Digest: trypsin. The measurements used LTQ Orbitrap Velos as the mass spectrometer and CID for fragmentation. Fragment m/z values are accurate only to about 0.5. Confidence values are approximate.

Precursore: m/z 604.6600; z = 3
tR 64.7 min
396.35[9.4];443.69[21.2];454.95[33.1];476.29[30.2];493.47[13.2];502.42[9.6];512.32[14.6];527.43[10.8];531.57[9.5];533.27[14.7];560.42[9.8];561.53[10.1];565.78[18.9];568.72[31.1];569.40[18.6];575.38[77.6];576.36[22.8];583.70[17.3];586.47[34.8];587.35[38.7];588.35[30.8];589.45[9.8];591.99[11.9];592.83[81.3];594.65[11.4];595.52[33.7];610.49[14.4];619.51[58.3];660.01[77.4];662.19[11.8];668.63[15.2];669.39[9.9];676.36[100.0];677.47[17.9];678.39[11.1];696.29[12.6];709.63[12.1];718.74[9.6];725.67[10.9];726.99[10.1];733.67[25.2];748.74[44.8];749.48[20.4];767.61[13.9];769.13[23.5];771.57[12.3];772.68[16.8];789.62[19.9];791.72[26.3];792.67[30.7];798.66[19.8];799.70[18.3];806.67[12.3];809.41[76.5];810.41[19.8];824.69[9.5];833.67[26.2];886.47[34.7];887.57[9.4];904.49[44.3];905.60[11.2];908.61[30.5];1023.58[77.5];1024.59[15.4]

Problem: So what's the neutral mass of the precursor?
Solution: Computed: 1810.958 Da. Method: (m/z − 1.00728) × 3.

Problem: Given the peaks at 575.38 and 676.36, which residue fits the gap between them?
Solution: gap=100.98; residue=threonine (T); residue mass=101.05

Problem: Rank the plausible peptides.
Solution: VPTPDVSLVDLTVEAEK [0.99]

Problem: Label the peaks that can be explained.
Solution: 454.95 b9++; 476.29 y4; 502.42 y9++; 512.32 b10++; 568.72 b11++; 575.38 y5; 576.36 y5 iso1; 610.49 b12-H2O++; 619.51 b12++; 660.01 b13-H2O++; 676.36 y6; 677.47 y6 iso1; 709.63 y13++; 733.67 b14++; 769.13 b15++; 789.62 y7; 809.41 b8; 810.41 b8 iso1; 833.67 b16++; 904.49 y8; 905.60 y8 iso1; 908.61 b9; 1023.58 b10; 1024.59 b10 iso1

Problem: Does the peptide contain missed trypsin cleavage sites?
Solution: Zero.

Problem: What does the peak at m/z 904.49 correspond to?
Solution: It is y8 at m/z 904.49: the last 8 residues (DLTVEAEK), charge 1+.

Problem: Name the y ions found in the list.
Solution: y4, y5, y6, y7, y8, y9 and y13.

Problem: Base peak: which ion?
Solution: What appears at m/z 676.36 is y6, namely the last 6 residues (TVEAEK), charge 1+.